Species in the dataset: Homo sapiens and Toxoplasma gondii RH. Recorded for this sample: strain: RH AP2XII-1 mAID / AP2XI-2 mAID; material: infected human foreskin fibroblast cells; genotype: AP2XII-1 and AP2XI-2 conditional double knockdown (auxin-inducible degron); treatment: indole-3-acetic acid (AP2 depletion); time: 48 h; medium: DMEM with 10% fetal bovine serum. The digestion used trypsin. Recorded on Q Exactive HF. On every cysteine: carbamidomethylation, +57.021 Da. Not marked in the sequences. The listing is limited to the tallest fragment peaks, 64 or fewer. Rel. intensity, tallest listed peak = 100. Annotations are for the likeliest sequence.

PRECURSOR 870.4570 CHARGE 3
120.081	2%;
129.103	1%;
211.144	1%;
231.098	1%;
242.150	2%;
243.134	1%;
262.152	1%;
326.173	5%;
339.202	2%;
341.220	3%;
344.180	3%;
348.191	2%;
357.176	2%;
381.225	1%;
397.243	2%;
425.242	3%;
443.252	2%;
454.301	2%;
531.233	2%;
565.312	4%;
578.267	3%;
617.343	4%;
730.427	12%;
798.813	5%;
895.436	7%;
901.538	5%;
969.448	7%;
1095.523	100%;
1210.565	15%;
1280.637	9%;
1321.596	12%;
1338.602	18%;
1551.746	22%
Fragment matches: 381.225 [y_3 +PHK]; 565.312 [y_5 +PS]; 1095.523 [y_9]; 1210.565 [y_10 +D]; 1338.602 [y_11 +Q]; 231.098 [b_2 +ET]; 344.180 [b_3 +L]; 443.252 [b_4 +V]; 129.103 [y_1-18]; 1321.596 [y_11-17]; 326.173 [b_3-18]; 425.242 [b_4-18]; 242.150 [internal LQ]; 341.220 [internal VLQ]; 348.191 [internal LYA]; 357.176 [internal LQD]
Sequence: ETLVLYALGVVLQDPNTW[Dioxidation]PSPHK - 35%
Measured neutral mass: 2608.349 Da